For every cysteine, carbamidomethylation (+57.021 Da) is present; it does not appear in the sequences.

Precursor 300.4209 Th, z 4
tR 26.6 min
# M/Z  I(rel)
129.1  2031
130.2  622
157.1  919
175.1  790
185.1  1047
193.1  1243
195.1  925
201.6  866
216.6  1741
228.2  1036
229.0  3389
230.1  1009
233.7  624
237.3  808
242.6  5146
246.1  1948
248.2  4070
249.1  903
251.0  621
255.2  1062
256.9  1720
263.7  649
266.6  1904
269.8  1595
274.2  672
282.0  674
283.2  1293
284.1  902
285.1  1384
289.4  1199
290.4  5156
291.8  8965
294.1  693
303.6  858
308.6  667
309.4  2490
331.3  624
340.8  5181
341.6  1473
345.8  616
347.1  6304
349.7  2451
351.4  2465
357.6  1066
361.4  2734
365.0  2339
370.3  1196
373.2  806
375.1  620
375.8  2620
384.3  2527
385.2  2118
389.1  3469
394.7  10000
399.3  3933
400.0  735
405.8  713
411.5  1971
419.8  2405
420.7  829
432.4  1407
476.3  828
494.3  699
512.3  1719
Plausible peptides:
1. CIKVEHALTK [confident, 99%]
Molecular formula: C52H91N15O15S | Calculated monoisotopic mass: 1197.6540 Da | Precursor error: +0.4 ppm | Intensity explained: 22% | Cleavages seen: 7 of 9 | Source protein: Putative CoA-binding protein (HNR31_002616, A0A7V9Z851) | Location: 128-137 | Species: Thermaerobacillus caldiproteolyticus | Precursor neutral mass: 1197.654 Da | Order not fixed by the main ion series: E5-H6, T9-K10
Annotation: 248.2 = y2; 361.4 = y3; 432.4 = y4; 349.7 = y6^2; 399.3 = y7^2; 347.1 = y9^3; 274.2 = b2; 419.8 = b7^2; 476.3 = b8^2; 384.3 = b6^2 or b3-H2O

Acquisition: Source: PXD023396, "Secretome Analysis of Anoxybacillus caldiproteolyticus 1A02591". The sample is from Thermaerobacillus caldiproteolyticus. Proteins were cut into peptides with trypsin. The mass spectrometer used was LTQ Orbitrap Elite, with CID as the fragmentation method. Fragment m/z values are accurate only to about 0.5.